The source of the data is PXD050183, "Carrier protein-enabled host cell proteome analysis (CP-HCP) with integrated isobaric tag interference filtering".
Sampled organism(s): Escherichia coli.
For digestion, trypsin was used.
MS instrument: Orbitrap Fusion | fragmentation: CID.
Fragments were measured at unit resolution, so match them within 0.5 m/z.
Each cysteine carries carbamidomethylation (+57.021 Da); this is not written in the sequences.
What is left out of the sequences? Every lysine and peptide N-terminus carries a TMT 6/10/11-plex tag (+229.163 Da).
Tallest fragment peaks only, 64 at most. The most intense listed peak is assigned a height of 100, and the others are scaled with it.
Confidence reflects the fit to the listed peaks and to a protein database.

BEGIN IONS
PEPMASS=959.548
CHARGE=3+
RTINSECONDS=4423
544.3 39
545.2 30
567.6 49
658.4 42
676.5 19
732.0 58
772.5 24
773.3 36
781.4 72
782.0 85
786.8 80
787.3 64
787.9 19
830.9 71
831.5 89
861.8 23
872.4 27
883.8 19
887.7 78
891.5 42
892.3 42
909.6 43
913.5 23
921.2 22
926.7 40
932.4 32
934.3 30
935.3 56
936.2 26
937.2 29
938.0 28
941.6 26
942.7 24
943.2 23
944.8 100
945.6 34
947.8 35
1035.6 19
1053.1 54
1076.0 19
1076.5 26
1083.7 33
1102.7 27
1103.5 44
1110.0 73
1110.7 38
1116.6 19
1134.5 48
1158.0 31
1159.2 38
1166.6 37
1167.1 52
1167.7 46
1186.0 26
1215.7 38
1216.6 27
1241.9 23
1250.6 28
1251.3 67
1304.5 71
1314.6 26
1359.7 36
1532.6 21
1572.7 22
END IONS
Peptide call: EADKLGYNLVVLDSQ[Deamidated]NNPAK
P(correct): 30%
Also possible: EADKLGYN[Deamidated]LVVLDSQNNPAK (30%); EADKLGYNLVVLDSQN[Deamidated]NPAK (15%); EADKLGYNLVVLDSQNNPAK as its M+1 isotope (15%); other (10%)
Protein's organism: Escherichia coli
Measured neutral mass: 2875.622 Da
What each peak is (top candidate): y3 = 544.3; y4 = 658.4; b9(2+) = 732.0; y5 = 772.5; b10(2+) = 781.4; b11(2+) = 830.9; b12(2+) = 887.7; b13(2+) = 944.8; b15(2+) = 1053.1; y8 = 1103.5; b16(2+) = 1110.0; y17(2+) = 1166.6; b18(2+) = 1215.7; b19(2+) = 1251.3